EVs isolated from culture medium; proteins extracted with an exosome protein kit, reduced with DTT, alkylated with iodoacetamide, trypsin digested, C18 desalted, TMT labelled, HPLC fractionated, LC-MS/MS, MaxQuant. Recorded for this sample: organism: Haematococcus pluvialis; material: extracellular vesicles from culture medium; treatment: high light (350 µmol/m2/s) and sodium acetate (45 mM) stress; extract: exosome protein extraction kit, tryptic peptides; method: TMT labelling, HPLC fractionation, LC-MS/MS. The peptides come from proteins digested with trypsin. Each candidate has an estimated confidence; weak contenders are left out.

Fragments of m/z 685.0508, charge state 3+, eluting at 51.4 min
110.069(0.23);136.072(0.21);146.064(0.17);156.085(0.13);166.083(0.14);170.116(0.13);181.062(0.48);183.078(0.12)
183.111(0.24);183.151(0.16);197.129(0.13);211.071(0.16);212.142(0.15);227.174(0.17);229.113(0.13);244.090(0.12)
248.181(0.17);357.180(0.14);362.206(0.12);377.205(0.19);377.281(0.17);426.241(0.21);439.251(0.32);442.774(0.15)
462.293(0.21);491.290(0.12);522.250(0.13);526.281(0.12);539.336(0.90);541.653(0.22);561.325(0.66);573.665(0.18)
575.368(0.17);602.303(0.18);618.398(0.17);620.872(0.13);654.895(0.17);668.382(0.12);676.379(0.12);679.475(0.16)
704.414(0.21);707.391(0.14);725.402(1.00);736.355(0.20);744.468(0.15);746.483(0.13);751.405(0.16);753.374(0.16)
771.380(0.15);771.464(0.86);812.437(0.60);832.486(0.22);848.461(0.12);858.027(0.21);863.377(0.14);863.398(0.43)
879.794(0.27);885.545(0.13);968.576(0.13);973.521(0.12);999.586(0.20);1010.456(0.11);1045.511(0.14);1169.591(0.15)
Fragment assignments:
y2 +YK(tmt): 539.336
y3 +E: 668.382
y4 +G: 725.402
y5 +S: 812.437
y8 +DEL: 1169.591
b1 +(tmt)-M(ox): 377.205
b3 +IA: 561.325
b5 +PI: 771.464
b7 +ID: 999.586
y4-H2O: 707.391
a2: 462.293
Best match: (tmt)-M(ox)IAPIIDELSGEYK(tmt), 0.99
Mods: a TMT 6/10/11-plex tag on the N-terminus, oxidation on M1 and a TMT 6/10/11-plex tag on K14 | Share of listed intensity explained: 35% | Bond coverage: 9 of 13 | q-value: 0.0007 | Order taken from the database: I2-A3, P4-I5, E8-L9, Y13-K14